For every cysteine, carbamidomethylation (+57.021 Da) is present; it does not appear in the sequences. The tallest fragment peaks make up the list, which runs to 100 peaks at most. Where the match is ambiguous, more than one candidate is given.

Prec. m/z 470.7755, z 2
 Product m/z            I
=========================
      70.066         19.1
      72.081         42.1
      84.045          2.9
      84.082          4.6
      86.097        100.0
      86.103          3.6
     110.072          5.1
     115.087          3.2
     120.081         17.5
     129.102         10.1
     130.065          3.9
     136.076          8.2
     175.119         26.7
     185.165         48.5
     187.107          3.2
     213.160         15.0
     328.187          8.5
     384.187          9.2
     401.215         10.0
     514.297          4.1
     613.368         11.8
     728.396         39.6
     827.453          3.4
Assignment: IVDVLPER, confident
Elemental formula: C42H73N11O13; Calculated mass: 939.5389 Da; Precursor error: -2.6 ppm; Bonds covered: 5 of 7; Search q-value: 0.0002; Precursor neutral mass: 939.536 Da
Assigned peaks:
70.066,P immonium
72.081,V immonium
84.045,E-H2O immonium
86.097,L/I immonium
175.119,y1
185.165,a2
213.160,b2
328.187,b3
384.187,y3-NH3
401.215,y3
514.297,y4
613.368,y5
728.396,y6

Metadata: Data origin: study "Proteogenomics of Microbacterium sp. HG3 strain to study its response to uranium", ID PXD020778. This sample is of Microbacterium sp. origin. Sample conditions: strain: HG3. The enzyme used for digestion was trypsin. Instrument of acquisition: Q Exactive HF.